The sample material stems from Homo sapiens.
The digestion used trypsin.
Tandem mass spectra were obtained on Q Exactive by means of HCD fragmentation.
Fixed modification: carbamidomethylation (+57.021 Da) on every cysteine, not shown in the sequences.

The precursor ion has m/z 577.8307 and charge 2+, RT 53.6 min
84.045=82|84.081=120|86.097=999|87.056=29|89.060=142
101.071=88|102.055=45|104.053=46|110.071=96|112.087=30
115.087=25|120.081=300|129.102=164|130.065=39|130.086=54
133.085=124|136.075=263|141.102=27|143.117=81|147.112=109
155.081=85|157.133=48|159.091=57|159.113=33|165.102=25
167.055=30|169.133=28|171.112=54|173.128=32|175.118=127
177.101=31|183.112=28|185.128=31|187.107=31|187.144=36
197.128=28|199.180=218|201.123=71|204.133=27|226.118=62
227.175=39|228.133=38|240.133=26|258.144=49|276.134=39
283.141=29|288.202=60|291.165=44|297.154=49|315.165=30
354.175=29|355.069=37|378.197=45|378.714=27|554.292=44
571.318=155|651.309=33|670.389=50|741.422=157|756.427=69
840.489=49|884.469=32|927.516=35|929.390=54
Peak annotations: 175.118 is y1 +R, 288.202 is y2 +I, 571.318 is y5 +PGE, 670.389 is y6 +V, 741.422 is y7 +A, 840.489 is y8 +V, 927.516 is y9 +S, 228.133 is b3 +GGL, 315.165 is b4 +S, 554.292 is y5-NH3, 297.154 is b4-H2O, 87.056 is a2, 240.133 is int. GLS-H2O, 258.144 is int. GLS, 84.045 is E-H2O immonium, 86.097 is L/I immonium, 102.055 is E immonium, 112.087 is R-NH3 immonium
Rank 1: GGLSVAVPGEIR, probability 0.99
Mods: none | Calculated monoisotopic mass: 1153.6455 Da | Intensity explained: 40% | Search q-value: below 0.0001
Probable co-eluting peptide: LIYDSWSSGK, charge 2, m/z 578.29; its peaks: 147.112 is y1, 204.133 is y2, 227.175 is b2, 291.165 is y3, 378.197 is y4, 651.309 is y6, 929.390 is y8